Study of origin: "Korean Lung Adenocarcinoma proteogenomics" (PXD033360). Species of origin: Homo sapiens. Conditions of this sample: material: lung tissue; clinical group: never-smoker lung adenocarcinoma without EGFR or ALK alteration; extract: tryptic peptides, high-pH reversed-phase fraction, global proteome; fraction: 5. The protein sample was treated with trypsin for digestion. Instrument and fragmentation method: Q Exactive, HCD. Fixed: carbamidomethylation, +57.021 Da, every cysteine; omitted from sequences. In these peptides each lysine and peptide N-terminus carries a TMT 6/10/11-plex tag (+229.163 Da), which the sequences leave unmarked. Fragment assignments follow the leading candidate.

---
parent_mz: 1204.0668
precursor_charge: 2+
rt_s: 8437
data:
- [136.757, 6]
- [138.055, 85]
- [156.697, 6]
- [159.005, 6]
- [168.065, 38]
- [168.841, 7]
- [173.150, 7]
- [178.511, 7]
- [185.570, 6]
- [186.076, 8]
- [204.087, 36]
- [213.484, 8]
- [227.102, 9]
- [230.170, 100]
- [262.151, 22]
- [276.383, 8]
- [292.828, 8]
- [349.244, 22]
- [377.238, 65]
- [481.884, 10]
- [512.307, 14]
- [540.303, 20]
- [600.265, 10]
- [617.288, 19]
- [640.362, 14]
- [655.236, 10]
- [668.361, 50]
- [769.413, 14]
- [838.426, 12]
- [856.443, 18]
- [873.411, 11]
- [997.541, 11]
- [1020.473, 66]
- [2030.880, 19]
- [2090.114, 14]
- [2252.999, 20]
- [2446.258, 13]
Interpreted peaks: 227.10 is int. PE | 230.17 is tag ion | 262.15 is y2 | 349.24 is a1 | 377.24 is b1 | 512.31 is a2 | 540.30 is b2 | 600.27 is y5-NH3 | 617.29 is y5 | 640.36 is a3 | 668.36 is b3 | 769.41 is b4 | 838.43 is b5-H2O | 856.44 is b5 | 873.41 is y8 | 1020.47 is y9 | 2030.88 is y18
Ranked matches:
#1 FYQTSVESTDFANAPEESR (99%)
Modified residues: only the fixed ones
Theoretical neutral mass: 2406.1178 Da
Intensity explained: 61%
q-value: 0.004
Source protein: Serpin B4 (SERPINB4, P48594)
Organism: Homo sapiens
Stretches of unproven order: V6-D10, A12-A14, P15-E17, S18-R19